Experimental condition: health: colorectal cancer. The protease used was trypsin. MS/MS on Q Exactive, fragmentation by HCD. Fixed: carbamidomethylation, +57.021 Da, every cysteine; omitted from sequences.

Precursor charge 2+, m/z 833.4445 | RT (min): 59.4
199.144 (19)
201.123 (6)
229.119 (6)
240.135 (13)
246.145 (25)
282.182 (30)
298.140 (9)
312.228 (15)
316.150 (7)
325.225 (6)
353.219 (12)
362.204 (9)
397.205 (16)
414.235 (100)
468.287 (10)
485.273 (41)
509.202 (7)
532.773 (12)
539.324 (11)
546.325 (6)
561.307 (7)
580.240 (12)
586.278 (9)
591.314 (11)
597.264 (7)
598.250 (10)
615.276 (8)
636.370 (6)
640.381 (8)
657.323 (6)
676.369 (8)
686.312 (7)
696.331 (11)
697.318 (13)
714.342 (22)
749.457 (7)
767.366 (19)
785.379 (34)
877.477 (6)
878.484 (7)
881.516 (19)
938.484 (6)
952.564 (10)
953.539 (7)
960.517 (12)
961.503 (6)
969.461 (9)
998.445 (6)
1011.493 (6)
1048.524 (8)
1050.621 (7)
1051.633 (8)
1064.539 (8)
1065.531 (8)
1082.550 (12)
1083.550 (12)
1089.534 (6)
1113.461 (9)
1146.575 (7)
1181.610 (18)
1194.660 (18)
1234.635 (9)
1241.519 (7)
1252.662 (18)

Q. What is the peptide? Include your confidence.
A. QGQETAVAPSLVAPALN
Assignment confidence: confident, 99%
Alternative assignments: n/a

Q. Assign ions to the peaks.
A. 201.123 (int(SL)); 229.119 (y2-NH3); 240.135 (int(APA)); 246.145 (y2); 282.182 (int(PAL)); 353.219 (int(APAL)); 397.205 (y4-NH3); 414.235 (y4); 485.273 (y5); 597.264 (b6-H2O); 598.250 (b6-NH3); 615.276 (b6); 696.331 (b7-H2O); 697.318 (b7-NH3); 714.342 (b7); 767.366 (b8-H2O); 785.379 (b8); 881.516 (y9); 969.461 (b10); 1051.633 (y11); 1064.539 (b11-H2O); 1065.531 (b11-NH3); 1082.550 (b11); 1083.550 (b11 M+1); 1181.610 (b12); 1234.635 (b13-H2O); 1252.662 (b13)

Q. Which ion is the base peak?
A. The m/z 414.235 peak is y4, meaning the last 4 residues (PALN), charge 1+.

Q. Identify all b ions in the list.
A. b6, b7, b8, b10, b11, b12 and b13.

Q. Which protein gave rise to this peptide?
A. Microtubule-associated protein RP/EB family member 1 (MAPRE1, Q15691), residues 131 to 147.